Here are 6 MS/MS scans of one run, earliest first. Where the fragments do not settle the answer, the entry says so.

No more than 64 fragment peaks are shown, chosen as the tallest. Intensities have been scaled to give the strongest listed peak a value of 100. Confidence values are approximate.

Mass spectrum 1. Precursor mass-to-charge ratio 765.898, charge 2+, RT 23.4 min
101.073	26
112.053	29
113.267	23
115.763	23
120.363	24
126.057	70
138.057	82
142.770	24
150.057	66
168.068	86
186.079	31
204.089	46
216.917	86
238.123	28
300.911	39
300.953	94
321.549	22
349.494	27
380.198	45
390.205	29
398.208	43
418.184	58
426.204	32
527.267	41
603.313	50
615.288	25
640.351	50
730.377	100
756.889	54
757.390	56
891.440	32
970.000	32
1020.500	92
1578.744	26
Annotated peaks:
* 390.205 = y3 +QDK
* 527.267 = y4 +H
* 640.351 = y5 +I
* 1020.500 = y8 +HQD
* 730.377 = y12²⁺
* 398.208 = b4
* 891.440 = b8
* 380.198 = b4-H2O
* 756.889 = p-H2O²⁺
* 757.390 = p-NH3²⁺
* 101.073 = imm. Q
Peptide call: APQTIHQDIHQDK
Match confidence: 0.99
Backbone bonds with an ion: 6 of 12
Residues whose order the peaks leave open: P2-T4, H6-D8, Q11-K13

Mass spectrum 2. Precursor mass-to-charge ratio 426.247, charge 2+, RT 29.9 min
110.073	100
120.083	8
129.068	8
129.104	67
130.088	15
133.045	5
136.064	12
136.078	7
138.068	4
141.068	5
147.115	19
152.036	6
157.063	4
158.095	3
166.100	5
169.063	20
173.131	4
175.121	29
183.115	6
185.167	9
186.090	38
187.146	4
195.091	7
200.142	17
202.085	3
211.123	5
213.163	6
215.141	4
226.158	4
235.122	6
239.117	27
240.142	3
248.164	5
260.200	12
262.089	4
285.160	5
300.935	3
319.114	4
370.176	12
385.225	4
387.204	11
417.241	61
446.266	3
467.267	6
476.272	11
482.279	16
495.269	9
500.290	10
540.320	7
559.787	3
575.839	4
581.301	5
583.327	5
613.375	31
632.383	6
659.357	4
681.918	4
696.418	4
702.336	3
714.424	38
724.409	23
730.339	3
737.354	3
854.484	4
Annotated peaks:
* 175.121 = y1 +R
* 387.204 = y3 +PD
* 500.290 = y4 +I
* 613.375 = y5 +I
* 714.424 = y6 +T
* 239.117 = b2 +HT
* 158.095 = y1-NH3
* 370.176 = y3-NH3
* 482.279 = y4-H2O
* 696.418 = y6-H2O
* 659.357 = b6-H2O
* 211.123 = a2
* 417.241 = p-H2O²⁺
* 187.146 = internal-TI-CO
* 215.141 = internal-TI
* 110.073 = imm. H
Peptide call: HTIIPDR
Match confidence: 0.99
Backbone bonds with an ion: 5 of 6
Protein match: UDP-N-acetylglucosamine 1-carboxyvinyltransferase (murA, A0AAW9K6L0)
Taxon: Carnobacterium maltaromaticum
Residues whose order the peaks leave open: P5-D6

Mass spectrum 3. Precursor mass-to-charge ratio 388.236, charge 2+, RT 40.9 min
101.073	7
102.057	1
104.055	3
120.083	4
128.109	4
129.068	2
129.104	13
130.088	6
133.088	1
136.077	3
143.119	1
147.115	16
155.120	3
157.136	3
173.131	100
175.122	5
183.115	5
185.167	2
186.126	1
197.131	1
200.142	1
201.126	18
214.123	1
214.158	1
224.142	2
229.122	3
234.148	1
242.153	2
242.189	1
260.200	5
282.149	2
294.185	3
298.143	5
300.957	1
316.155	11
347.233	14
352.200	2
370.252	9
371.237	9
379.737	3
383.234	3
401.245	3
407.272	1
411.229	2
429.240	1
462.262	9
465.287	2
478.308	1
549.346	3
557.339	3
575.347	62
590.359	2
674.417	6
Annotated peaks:
* 147.115 = y1 +K
* 260.200 = y2 +L
* 347.233 = y3 +S
* 462.262 = y4 +D
* 575.347 = y5 +L
* 674.417 = y6 +V
* 201.126 = b2 +TV
* 429.240 = b4 +LD
* 129.104 = y1-H2O
* 130.088 = y1-NH3
* 242.189 = y2-H2O
* 557.339 = y5-H2O
* 183.115 = b2-H2O
* 411.229 = b4-H2O
* 173.131 = a2
* 401.245 = a4
* 229.122 = internal-LD
* 298.143 = internal-LDS-H2O
* 316.155 = internal-LDS
Peptide call: TVLDSLK
Match confidence: 0.99
Backbone bonds with an ion: 6 of 6
Protein match: Phosphopentomutase (deoB, A0AAW9JTJ2)
Taxon: Carnobacterium maltaromaticum
Residues whose order the peaks leave open: none

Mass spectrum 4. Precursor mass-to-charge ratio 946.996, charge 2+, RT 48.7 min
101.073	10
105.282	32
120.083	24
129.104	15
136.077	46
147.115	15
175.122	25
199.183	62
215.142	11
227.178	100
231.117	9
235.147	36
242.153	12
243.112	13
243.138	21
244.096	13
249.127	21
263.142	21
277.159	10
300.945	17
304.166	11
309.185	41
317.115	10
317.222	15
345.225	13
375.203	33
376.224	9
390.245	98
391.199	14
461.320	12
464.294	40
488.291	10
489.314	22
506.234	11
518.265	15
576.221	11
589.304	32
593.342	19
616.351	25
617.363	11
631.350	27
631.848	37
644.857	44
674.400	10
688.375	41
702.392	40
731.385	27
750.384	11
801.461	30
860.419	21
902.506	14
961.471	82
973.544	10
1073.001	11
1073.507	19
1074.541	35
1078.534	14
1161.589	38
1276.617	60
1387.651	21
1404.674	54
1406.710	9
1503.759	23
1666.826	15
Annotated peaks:
* 175.122 = y1 +R
* 304.166 = y2 +E
* 375.203 = y3 +A
* 488.291 = y4 +I
* 616.351 = y5 +Q
* 731.385 = y6 +D
* 860.419 = y7 +E
* 961.471 = y8 +T
* 1161.589 = y10 +SI
* 1276.617 = y11 +D
* 1404.674 = y12 +Q
* 1503.759 = y13 +V
* 1666.826 = y14 +Y
* 227.178 = b2 +II
* 390.245 = b3 +Y
* 489.314 = b4 +V
* 1387.651 = y12-NH3
* 199.183 = a2
* 461.320 = a4
* 215.142 = internal-IT
* 235.147 = internal-YV-CO
* 242.153 = internal-QI
* 244.096 = internal-QD
* 263.142 = internal-YV
* 277.159 = internal-IY
* 506.234 = internal-YVQD
* 101.073 = imm. Q
* 136.077 = imm. Y
Peptide call: IIYVQDSITEDQIAER
Match confidence: 0.99
Backbone bonds with an ion: 13 of 15
Protein match: ABC transporter substrate-binding protein (RAK27_07270, A0AAW9K511)
Taxon: Carnobacterium maltaromaticum
Residues whose order the peaks leave open: S7-I8

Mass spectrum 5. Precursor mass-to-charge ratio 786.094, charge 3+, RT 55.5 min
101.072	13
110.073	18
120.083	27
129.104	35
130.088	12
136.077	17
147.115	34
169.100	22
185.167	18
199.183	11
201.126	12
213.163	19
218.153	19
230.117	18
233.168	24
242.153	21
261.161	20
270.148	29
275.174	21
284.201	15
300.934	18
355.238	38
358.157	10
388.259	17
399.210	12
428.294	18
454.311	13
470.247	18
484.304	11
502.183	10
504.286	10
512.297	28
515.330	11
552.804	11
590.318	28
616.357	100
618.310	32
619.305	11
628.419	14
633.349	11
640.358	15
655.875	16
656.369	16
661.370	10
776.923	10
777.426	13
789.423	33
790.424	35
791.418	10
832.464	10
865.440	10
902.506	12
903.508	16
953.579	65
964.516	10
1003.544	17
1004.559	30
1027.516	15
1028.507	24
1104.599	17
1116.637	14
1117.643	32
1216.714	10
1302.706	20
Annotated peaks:
* 147.115 = y1 +K
* 504.286 = y6
* 832.464 = y9 +SQL
* 130.088 = y1-NH3
* 101.072 = imm. Q
Peptide call: LPELISGVTQLNDGSSQLAAGTGK
Match confidence: 0.60
Close rivals: none of these 0.40

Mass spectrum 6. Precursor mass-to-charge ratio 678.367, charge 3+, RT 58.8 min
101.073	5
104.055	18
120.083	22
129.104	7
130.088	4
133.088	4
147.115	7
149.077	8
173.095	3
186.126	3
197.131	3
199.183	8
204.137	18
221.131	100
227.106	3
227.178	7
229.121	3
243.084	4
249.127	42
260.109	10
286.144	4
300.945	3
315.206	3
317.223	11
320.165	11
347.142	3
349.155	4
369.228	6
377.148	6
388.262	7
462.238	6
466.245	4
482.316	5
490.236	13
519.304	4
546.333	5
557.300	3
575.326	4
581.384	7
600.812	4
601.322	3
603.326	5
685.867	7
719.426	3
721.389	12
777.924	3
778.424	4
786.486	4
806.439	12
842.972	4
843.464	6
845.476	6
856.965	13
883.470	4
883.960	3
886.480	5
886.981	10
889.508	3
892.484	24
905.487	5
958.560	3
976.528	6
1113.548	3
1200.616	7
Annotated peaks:
* 147.115 = y1 +K
* 786.486 = y7
* 227.178 = b2 +LL
* 886.480 = b16²⁺
* 130.088 = y1-NH3
* 199.183 = a2
* 104.055 = imm. M
* 886.981 = b16²⁺ isotope
Peptide call: LLDKAEMLDAM[+15.9949]IQIIGDK
Match confidence: 0.30
Close rivals: LLDKAEM[+15.9949]LDAMIQIIGDK 0.20; DNKGEIVGFDVDLAKEVGK 0.05; none of these 0.45

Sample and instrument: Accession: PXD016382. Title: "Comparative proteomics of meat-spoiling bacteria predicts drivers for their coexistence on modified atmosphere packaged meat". Sample details: material: bacterial cells; medium: meat simulation medium; time: exponential growth phase. Enzyme used for proteolysis: trypsin. Fragmentation by HCD; spectra measured on Q Exactive HF-X.